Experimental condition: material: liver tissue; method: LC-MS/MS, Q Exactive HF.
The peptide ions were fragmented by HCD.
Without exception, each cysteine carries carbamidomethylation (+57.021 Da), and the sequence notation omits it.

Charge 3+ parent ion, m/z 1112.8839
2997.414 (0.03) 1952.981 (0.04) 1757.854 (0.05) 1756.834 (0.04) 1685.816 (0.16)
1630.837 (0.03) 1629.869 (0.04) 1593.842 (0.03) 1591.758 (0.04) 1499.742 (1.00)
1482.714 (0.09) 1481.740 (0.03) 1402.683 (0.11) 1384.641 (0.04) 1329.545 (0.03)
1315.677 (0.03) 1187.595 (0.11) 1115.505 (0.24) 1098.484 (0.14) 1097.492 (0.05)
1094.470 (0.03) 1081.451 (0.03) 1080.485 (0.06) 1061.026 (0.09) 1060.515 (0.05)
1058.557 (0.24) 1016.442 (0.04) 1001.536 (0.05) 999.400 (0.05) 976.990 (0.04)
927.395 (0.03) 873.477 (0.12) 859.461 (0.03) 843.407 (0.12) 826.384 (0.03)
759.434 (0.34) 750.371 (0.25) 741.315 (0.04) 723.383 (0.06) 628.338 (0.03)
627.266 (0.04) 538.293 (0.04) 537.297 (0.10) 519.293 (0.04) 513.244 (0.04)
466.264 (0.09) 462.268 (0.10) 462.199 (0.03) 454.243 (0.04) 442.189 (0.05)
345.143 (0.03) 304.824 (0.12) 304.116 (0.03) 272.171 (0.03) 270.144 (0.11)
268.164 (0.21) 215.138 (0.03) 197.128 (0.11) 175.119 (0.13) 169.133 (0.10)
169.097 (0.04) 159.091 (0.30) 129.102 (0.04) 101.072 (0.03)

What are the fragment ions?
* 175.119 = y1
* 462.268 = y4
* 759.434 = y7
* 873.477 = y8
* 1001.536 = y9
* 1058.557 = y10
* 1187.595 = y11
* 1315.677 = y12
* 1402.683 = y13
* 1499.742 = y14
* 750.371 = y14++
* 1685.816 = y15
* 843.407 = y15++
* 1756.834 = y16
* 1952.981 = y18
* 976.990 = y18++
* 304.116 = b3
* 1016.442 = b9
* 1115.505 = b10
* 1384.641 = b13
* 1481.740 = y14-H2O
* 1482.714 = y14-NH3
* 999.400 = b9-NH3
* 1097.492 = b10-H2O
* 1098.484 = b10-NH3
* 169.097 = int(PA)
* 169.133 = int(VP-CO)
* 197.128 = int(VP)
* 268.164 = int(VPA)
* 270.144 = int(PAT)
* 442.189 = int(PSQE)
* 454.243 = int(PVAW)
* 466.264 = int(PATPV)
* 101.072 = immonium Q
* 159.091 = immonium W

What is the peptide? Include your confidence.
1. TSDWLNANNVPATPVAWPSQEGQNPSLSSIR: 99%

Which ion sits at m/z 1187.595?
Peak m/z 1187.595 -> y11: the last 11 residues (EGQNPSLSSIR), charge 1+.

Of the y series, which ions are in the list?
y1, y4, y7, y8, y9, y10, y11, y12, y13, y14, y15, y16 and y18.